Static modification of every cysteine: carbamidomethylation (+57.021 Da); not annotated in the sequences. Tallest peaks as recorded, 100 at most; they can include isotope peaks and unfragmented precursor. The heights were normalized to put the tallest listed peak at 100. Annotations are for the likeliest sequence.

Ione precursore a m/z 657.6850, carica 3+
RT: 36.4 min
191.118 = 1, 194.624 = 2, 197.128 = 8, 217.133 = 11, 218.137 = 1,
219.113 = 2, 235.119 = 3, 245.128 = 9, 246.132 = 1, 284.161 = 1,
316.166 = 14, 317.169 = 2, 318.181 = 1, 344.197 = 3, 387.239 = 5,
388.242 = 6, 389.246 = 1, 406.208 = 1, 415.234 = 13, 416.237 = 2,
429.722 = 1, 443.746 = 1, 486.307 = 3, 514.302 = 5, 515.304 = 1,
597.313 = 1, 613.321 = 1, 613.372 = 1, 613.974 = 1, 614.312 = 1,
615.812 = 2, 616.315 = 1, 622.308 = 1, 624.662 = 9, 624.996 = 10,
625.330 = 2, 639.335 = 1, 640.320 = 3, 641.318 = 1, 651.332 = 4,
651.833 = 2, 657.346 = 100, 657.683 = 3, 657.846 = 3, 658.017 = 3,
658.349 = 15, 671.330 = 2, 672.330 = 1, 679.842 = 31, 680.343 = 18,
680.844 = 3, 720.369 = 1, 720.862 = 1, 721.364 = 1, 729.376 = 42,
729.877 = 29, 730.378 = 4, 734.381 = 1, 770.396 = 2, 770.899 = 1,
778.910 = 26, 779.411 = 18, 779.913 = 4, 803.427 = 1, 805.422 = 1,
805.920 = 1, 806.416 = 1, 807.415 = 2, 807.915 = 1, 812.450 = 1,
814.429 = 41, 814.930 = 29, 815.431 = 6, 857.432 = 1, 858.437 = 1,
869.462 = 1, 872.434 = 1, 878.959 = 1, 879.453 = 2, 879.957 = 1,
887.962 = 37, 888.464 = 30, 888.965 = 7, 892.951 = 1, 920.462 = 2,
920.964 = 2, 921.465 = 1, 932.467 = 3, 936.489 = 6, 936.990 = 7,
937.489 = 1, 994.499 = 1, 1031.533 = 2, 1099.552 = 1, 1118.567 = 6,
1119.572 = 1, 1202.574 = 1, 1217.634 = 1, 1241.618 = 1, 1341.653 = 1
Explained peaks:
internal FA-CO: 191.118
y3^2: 194.624
b2: 197.128
internal PF-CO: 217.133
internal PF-CO isotope: 218.137
internal FA: 219.113
internal PF: 245.128
internal PF isotope: 246.132
internal PFA: 316.166
internal PFA isotope: 317.169
internal FAV: 318.181
b3: 344.197
a4: 387.239
y3: 388.242
y3 isotope: 389.246
b4: 415.234
b4 isotope: 416.237
y8^2: 443.746
a5: 486.307
b5: 514.302
b5 isotope: 515.304
b6: 613.372
y11^2: 615.812
y11^2 isotope: 616.315
y18^3: 624.662
y18^3 isotope: 624.996
y18^3 2nd isotope: 625.330
y12^2: 651.332
y12^2 isotope: 651.833
prec^3: 657.683
prec^3 isotope: 658.017
y13^2: 679.842
y13^2 isotope: 680.343
y13^2 2nd isotope: 680.844
y14-H2O^2: 720.369
y14-NH3^2: 720.862
y14-NH3^2 isotope: 721.364
y14^2: 729.376
y14^2 isotope: 729.877
y14^2 2nd isotope: 730.378
y7-NH3: 770.396
y15^2: 778.910
y15^2 isotope: 779.411
y15^2 2nd isotope: 779.913
y16-H2O^2: 805.422
y16-H2O^2 isotope: 805.920
y16-H2O^2 2nd isotope: 806.416
y16^2: 814.429
y16^2 isotope: 814.930
y16^2 2nd isotope: 815.431
y8-NH3: 869.462
y17-H2O^2: 878.959
y17-NH3^2: 879.453
y17-NH3^2 isotope: 879.957
y17^2: 887.962
y17^2 isotope: 888.464
y17^2 2nd isotope: 888.965
y18^2: 936.489
y18^2 isotope: 936.990
y18^2 2nd isotope: 937.489
y10-NH3: 1099.552
y13-NH3: 1341.653
ID: VPFAVVGANTEVVNADGRR
Probability: 99%
PTMs: none; Chemical formula: C85H139N27O27; Theoretical neutral mass: 1970.0334 Da; Intensity explained: 74%; Bonds covered: 10 of 18; Organism: Chaetomium thermophilum

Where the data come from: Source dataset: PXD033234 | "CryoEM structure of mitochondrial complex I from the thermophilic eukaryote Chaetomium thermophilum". Material from Thermochaetoides thermophila was analysed. The sample: material: purified mitochondrial complex I. The enzyme used for digestion was trypsin. Recorded with HCD fragmentation (instrument: Orbitrap Fusion Lumos).